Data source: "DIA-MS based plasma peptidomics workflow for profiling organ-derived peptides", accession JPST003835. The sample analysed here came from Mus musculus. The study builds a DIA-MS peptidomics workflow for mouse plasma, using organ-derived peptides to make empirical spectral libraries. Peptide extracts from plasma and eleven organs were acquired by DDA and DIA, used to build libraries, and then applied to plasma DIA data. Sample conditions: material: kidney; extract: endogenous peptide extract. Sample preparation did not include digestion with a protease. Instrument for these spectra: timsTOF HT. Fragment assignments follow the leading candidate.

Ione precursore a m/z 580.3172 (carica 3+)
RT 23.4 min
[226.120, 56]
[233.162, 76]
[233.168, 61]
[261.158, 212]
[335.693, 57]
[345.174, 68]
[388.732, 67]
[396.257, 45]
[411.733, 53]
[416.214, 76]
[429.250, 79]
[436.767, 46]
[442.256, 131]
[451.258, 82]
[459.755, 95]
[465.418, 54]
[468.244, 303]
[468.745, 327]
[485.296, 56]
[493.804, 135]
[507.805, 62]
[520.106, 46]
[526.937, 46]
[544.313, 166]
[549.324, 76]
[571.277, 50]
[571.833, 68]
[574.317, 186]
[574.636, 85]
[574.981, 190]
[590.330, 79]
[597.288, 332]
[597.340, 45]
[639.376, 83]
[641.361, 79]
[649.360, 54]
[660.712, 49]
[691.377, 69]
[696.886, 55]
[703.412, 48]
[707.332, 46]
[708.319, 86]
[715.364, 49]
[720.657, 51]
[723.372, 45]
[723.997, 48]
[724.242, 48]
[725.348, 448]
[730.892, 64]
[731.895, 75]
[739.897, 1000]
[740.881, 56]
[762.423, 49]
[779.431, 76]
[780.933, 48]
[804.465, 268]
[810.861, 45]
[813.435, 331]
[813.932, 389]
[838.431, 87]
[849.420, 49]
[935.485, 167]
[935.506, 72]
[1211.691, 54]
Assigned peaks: 233.162 (a2); 261.158 (b2); 416.214 (internal SKEA); 442.256 (b8-H2O^2+); 451.258 (b8^2+); 468.244 (y8^2+); 468.745 (y8^2+ 13C); 507.805 (b9^2+); 571.833 (b10^2+); 574.317 (p-H2O^3+); 574.636 (p-NH3^3+); 590.330 (b5); 597.288 (y5); 703.412 (b6); 707.332 (y6-H2O); 708.319 (y6-NH3); 725.348 (y6); 730.892 (y13-H2O^2+); 739.897 (y13^2+); 779.431 (b14^2+); 804.465 (b7); 813.435 (y14^2+); 813.932 (y14^2+ 13C); 838.431 (y7); 935.485 (y8); 1211.691 (b11-H2O)
Plausible peptides:
- LFSNKITPIQSKEAY | 0.99
Modified residues: none; Calculated mass: 1737.9301 Da; Error: -0.2 ppm; Backbone bonds with an ion: 9 of 14; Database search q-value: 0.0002; From protein: Adenylate kinase 4, mitochondrial (Ak4, Q9WUR9); Protein positions: 209-223; Protein's organism: Mus musculus; Residues whose order the peaks leave open: S3-K5, S11-A14